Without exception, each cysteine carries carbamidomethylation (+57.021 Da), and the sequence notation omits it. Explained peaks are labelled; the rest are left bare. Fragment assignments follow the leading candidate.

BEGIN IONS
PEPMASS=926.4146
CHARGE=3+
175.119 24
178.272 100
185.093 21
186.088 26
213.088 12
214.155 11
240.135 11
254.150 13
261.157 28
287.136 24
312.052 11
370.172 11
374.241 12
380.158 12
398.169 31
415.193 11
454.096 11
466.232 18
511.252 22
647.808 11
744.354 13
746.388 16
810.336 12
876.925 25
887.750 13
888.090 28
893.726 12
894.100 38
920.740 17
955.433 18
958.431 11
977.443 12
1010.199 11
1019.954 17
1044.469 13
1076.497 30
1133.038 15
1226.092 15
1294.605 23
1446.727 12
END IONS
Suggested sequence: no reliable match

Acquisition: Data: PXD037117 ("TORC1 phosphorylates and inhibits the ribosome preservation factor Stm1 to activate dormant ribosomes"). Species in the dataset: Saccharomyces cerevisiae and Homo sapiens. Sample details: extract: phosphopeptides (Fe(III)-IMAC enrichment). Acquired on Orbitrap Fusion Lumos.